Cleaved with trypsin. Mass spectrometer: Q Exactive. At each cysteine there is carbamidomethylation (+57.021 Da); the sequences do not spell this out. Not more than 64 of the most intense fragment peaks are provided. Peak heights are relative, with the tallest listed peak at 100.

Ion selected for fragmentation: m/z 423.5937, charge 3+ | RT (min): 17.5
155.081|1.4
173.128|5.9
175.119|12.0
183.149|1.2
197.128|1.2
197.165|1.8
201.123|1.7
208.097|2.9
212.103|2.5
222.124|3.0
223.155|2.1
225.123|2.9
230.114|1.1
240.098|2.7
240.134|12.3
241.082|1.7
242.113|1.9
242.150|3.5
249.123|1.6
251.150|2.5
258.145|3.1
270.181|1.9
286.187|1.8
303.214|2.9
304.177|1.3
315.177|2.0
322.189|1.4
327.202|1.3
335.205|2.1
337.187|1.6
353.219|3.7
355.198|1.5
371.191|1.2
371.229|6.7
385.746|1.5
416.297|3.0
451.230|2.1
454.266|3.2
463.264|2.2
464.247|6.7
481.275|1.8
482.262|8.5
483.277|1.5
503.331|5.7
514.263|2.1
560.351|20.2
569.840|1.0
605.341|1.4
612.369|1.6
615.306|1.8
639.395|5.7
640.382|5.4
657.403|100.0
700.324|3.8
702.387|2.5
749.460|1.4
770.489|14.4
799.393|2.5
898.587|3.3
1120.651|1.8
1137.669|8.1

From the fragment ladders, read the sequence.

The 3+ precursor at m/z 423.5937 corresponds to a neutral mass of 1267.759 Da.

y ladder, starting at 19.018 for water plus a proton, read from the C-terminus:
y1 175.119: +156.101 = R
y2 303.214: +128.095 = K
y3 416.297: +113.083 = L/I
y4 503.331: +87.034 = S
y5 560.351: +57.020 = G
y6 657.403: +97.052 = P
y7 770.489: +113.086 = L/I
y8 898.587: +128.098 = K
From: last y ion; to: whole peptide (MH+); difference: 370.18 = a gap, left open

b series read N-terminus first; origin at a proton (1.007):
b2 242.150: +241.143 = a gap consistent with L/I + Q
b3 371.191: +129.041 = E
b5 612.369: +241.178 = a gap consistent with K + L/I

That gives (241.143 Da)EKLPGSLKR; these steps do not settle the rest. L is written for L/I.

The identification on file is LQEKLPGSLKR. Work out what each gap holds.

LQ weighs 241.143, for the gap of 241.143.
Whole peptide: calculated 1267.761 Da, measured 1267.759.

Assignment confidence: almost certain, 99%
Peak identities: 155.081 [int. PG]; 173.128 [int. SL-CO]; 175.119 [y1]; 201.123 [int. SL]; 225.123 [b2-NH3]; 240.134 [int. EK-H2O]; 242.113 [int. PGS]; 242.150 [b2]; 258.145 [int. EK]; 286.187 [y2-NH3]; 303.214 [y2]; 353.219 [int. EKL-H2O]; 355.198 [int. LPGS]; 371.191 [b3]; 371.229 [int. EKL]; 385.746 [y7++]; 416.297 [y3]; 481.275 [b4-H2O]; 482.262 [b4-NH3]; 503.331 [y4]; 560.351 [y5]; 569.840 [y10-NH3++]; 612.369 [b5]; 639.395 [y6-H2O]; 640.382 [y6-NH3]; 657.403 [y6]; 770.489 [y7]; 898.587 [y8]; 1137.669 [y10-H2O]